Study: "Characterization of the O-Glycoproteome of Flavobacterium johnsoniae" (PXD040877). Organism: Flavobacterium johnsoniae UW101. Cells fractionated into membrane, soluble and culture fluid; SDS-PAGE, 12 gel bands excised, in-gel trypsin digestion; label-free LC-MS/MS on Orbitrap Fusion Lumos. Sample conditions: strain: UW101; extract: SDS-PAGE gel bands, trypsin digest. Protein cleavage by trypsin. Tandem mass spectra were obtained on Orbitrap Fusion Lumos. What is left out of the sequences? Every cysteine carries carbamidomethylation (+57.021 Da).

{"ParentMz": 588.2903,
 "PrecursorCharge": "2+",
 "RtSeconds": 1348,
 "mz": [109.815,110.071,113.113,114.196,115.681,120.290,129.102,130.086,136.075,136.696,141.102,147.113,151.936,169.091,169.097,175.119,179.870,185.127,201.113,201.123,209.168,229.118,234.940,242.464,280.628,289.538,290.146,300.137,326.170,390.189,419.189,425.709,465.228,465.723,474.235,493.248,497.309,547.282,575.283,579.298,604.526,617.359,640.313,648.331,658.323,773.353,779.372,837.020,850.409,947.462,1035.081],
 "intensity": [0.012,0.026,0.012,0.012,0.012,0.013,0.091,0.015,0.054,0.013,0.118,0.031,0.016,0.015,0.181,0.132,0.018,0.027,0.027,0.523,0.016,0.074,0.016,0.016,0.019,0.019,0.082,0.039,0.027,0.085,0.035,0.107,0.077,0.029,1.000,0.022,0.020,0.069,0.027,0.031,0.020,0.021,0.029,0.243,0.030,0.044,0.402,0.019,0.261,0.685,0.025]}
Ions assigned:
| m/z | ion |
|---|---|
| 141.102 | internal PA-CO |
| 169.097 | internal PA |
| 175.119 | y1 |
| 201.123 | a2 |
| 229.118 | b2 |
| 290.146 | y2 |
| 300.137 | internal PAM |
| 326.170 | b3 |
| 390.189 | y6^2 |
| 419.189 | y3 |
| 425.709 | y7^2 |
| 465.228 | y8-H2O^2 |
| 465.723 | y8-NH3^2 |
| 474.235 | y8^2 |
| 547.282 | y4 |
| 648.331 | y5 |
| 658.323 | internal PAMTKE |
| 779.372 | y6 |
| 850.409 | y7 |
| 947.462 | y8 |
Likeliest peptide: DIPAMTKEDR, 0.99
PTMs: none | Chemical formula: C48H82N14O18S | Calculated mass: 1174.5652 Da | Precursor error: +0.7 ppm | Bonds covered: 8 of 9 | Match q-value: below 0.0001 | Organism: Flavobacterium johnsoniae | Precursor neutral mass: 1174.566 Da